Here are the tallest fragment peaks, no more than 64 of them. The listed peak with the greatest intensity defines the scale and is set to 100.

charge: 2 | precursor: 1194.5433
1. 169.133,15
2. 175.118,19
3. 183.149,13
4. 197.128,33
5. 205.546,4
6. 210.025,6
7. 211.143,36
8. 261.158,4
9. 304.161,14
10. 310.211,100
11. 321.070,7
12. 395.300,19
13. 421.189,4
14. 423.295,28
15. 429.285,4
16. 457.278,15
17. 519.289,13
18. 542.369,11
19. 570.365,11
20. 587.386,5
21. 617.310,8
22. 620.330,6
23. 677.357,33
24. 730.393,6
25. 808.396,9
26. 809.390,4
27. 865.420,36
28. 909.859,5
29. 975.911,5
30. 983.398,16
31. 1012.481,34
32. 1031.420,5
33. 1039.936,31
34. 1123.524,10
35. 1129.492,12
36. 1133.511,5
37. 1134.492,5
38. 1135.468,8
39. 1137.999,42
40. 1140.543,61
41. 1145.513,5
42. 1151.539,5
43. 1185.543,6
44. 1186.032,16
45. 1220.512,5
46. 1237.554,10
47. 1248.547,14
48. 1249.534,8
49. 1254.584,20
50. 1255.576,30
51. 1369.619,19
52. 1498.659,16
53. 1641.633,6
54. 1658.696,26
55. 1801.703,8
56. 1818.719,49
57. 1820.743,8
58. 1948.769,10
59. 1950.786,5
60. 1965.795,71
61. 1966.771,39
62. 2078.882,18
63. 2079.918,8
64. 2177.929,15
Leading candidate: unidentified
Measured neutral mass: 2387.072 Da

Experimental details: Species in the dataset: Leishmania tarentolae and Trypanosoma cruzi cruzi. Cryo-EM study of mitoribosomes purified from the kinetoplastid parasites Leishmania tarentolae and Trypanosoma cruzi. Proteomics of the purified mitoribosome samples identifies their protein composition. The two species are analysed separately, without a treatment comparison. The measurements were made on Q Exactive.